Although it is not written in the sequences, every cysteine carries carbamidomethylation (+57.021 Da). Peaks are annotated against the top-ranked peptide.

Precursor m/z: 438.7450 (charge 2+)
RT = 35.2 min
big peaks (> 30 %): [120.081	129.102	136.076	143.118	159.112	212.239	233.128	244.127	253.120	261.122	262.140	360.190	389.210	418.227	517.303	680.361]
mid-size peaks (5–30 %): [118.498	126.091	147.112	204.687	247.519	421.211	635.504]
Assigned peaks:
147.112 y1
262.140 y2
418.227 y4
517.303 y5
680.361 y6
389.210 y7^2+
360.190 b3
129.102 y1-H2O
244.127 y2-H2O
233.128 int PY-CO
261.122 int PY
136.076 imm Y
ID: VPYVGVDK
Confidence: near certain, 99%
Molecular formula: C41H65N9O12; Calculated mass: 875.4753 Da; Precursor error: +0.2 ppm; Share of listed intensity explained: 60%; Backbone bonds with an ion: 6 of 7; Source protein: D-galactose/methyl-galactoside binding periplasmic protein MglB (mglB, P0AEE5); Taxon: Escherichia coli; Precursor neutral mass: 875.475 Da

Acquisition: The proteins had been digested by trypsin. Acquisition was done on Q Exactive HF.